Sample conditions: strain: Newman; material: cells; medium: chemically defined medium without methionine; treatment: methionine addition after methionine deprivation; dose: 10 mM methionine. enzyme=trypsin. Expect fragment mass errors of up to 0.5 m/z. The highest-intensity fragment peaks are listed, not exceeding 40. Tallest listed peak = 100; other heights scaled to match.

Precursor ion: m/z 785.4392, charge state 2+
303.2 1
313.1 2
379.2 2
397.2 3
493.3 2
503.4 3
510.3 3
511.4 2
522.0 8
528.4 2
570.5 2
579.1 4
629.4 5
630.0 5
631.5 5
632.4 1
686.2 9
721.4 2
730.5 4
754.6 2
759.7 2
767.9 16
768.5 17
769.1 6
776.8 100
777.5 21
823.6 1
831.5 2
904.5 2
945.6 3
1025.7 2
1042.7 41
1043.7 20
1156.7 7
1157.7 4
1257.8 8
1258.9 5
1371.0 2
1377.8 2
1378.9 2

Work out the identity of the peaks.
m/z 303.2: y2 +KR
m/z 503.4: y4 +SI
m/z 631.5: y5 +Q
m/z 730.5: y6 +V
m/z 945.6: y8 +NT
m/z 1042.7: y9 +P
m/z 522.0: y9++
m/z 1156.7: y10 +N
m/z 579.1: y10++
m/z 1257.8: y11 +T
m/z 629.4: y11++
m/z 686.2: y12++ +I
m/z 313.1: b3 +QAI
m/z 528.4: b5 +TN
m/z 1025.7: y9-NH3
m/z 397.2: b4-NH3
m/z 510.3: b5-H2O
m/z 1377.8: b13-H2O
m/z 776.8: precursor-H2O++
m/z 632.4: y5 isotope
m/z 1043.7: y9 isotope
m/z 1157.7: y10 isotope
m/z 1258.9: y11 isotope

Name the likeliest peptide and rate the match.
QAITNPNTVQSIKR
How sure: secure, 99%
Also possible: none in contention

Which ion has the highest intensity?
The peak at m/z 776.8 is precursor-H2O++: the whole peptide after loss of water.

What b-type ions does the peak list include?
b3 and b5.

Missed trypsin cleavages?
1 altogether: after K13.

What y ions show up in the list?
y2, y4, y5, y6, y8, y9, y10, y11 and y12.